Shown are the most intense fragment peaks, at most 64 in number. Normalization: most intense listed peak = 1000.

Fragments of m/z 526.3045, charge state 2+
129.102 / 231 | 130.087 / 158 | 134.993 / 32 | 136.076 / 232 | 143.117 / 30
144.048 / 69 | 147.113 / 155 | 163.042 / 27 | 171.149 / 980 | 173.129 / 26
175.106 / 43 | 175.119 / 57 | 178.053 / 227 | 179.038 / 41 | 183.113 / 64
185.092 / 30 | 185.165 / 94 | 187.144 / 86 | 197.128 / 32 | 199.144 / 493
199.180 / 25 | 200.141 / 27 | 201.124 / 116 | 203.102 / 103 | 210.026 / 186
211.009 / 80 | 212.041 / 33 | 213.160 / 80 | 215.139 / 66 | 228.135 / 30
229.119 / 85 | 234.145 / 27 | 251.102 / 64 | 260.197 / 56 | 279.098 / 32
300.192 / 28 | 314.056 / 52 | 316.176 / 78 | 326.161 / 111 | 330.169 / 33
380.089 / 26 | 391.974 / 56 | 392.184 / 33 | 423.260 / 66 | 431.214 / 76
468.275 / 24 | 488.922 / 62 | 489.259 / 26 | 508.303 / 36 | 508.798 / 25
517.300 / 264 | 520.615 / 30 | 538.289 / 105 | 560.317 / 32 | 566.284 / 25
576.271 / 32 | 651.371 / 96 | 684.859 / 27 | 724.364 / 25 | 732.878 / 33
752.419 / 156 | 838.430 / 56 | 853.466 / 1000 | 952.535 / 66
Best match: VVTTIDYLK
Conf.: very strong, 99%
Modifications: none
Molecular formula: C49H82N10O15
Monoisotopic mass: 1050.5961 Da
Backbone bonds with an ion: 8 of 8
From protein: DNA/RNA-binding protein Alba-like domain-containing protein (DDB_G0281243, Q54U70)
Neutral mass: 1050.594 Da
Peak annotations:
129.102 / 231 <y1-H2O> | 130.087 / 158 <y1-NH3> | 134.993 / 32 <unknown> | 136.076 / 232 <imm Y> | 143.117 / 30 <unknown>
144.048 / 69 <unknown> | 147.113 / 155 <y1> | 163.042 / 27 <unknown> | 171.149 / 980 <a2> | 173.129 / 26 <int. VT-CO>
175.106 / 43 <int. TT-CO> | 175.119 / 57 <unknown> | 178.053 / 227 <unknown> | 179.038 / 41 <unknown> | 183.113 / 64 <int. VT-H2O>
185.092 / 30 <int. TT-H2O> | 185.165 / 94 <unknown> | 187.144 / 86 <int. TI-CO> | 197.128 / 32 <int. TI-H2O> | 199.144 / 493 <b2>
199.180 / 25 <unknown> | 200.141 / 27 <unknown> | 201.124 / 116 <int. VT> | 203.102 / 103 <int. TT> | 210.026 / 186 <unknown>
211.009 / 80 <unknown> | 212.041 / 33 <unknown> | 213.160 / 80 <unknown> | 215.139 / 66 <int. TI> | 228.135 / 30 <unknown>
229.119 / 85 <int. ID> | 234.145 / 27 <unknown> | 251.102 / 64 <int. DY-CO> | 260.197 / 56 <y2> | 279.098 / 32 <int. DY>
300.192 / 28 <b3> | 314.056 / 52 <unknown> | 316.176 / 78 <unknown> | 326.161 / 111 <unknown> | 330.169 / 33 <int. TID>
380.089 / 26 <unknown> | 391.974 / 56 <unknown> | 392.184 / 33 <int. IDY> | 423.260 / 66 <y3> | 431.214 / 76 <int. TTID>
468.275 / 24 <unknown> | 488.922 / 62 <unknown> | 489.259 / 26 <unknown> | 508.303 / 36 <unknown> | 508.798 / 25 <unknown>
517.300 / 264 <precursor-H2O++> | 520.615 / 30 <unknown> | 538.289 / 105 <y4> | 560.317 / 32 <unknown> | 566.284 / 25 <unknown>
576.271 / 32 <unknown> | 651.371 / 96 <y5> | 684.859 / 27 <unknown> | 724.364 / 25 <unknown> | 732.878 / 33 <unknown>
752.419 / 156 <y6> | 838.430 / 56 <unknown> | 853.466 / 1000 <y7> | 952.535 / 66 <y8>

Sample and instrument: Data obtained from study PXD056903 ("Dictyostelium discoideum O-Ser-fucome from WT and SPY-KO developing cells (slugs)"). Species: Dictyostelium discoideum. Sample details: strain: AX3; genotype: wild type; treatment: immunoprecipitation with anti-O-Ser-fucose antibody; extract: anti-FOS immunoprecipitate. Enzyme used for proteolysis: trypsin. MS instrument: Q Exactive Plus | fragmentation: HCD.